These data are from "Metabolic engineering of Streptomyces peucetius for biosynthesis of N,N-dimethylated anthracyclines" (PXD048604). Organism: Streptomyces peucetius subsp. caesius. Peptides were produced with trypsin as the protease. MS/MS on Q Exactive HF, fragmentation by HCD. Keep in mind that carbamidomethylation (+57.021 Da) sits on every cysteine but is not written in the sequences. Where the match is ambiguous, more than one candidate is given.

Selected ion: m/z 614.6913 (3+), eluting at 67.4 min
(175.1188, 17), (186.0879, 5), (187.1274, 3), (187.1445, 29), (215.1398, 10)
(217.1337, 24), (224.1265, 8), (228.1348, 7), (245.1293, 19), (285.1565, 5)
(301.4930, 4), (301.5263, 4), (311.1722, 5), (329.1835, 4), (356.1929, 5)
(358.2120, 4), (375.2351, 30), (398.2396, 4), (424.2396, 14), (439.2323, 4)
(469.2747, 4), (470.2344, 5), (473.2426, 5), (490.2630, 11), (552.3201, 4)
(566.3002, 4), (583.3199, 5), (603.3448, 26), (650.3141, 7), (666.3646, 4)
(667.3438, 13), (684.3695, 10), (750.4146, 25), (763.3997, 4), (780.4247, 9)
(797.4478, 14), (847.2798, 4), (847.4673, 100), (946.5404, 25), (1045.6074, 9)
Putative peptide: TLNAGLNIVVPFIDSIR
Probability: 0.99
Modified residues: none
Molecular formula: C84H140N22O24
Calculated mass: 1841.0411 Da
Mass error: +6.0 ppm
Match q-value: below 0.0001
Species: Streptomyces peucetius
Observed mass: 1841.052 Da
Order not shown by the fragments: T1-L2, A4-N7, S15-I16
Fragment assignments:
- 175.12: y1
- 186.09: NA internal
- 187.14: a2
- 215.14: b2
- 217.13: PF-CO internal
- 228.13: LN internal
- 245.13: PF internal
- 285.16: GLN internal
- 311.17: b3-H2O
- 329.18: b3
- 356.19: LNAG internal
- 358.21: y3-NH3
- 375.24: y3
- 398.24: GLNI internal
- 424.24: y7++
- 439.23: b5-H2O
- 473.24: y4-NH3
- 490.26: y4
- 552.32: b6-H2O
- 603.34: y5
- 666.36: b7-H2O
- 667.34: b7-NH3
- 684.37: b7
- 750.41: y6
- 780.42: b8-NH3
- 797.45: b8
- 847.47: y7
- 946.54: y8
- 1045.61: y9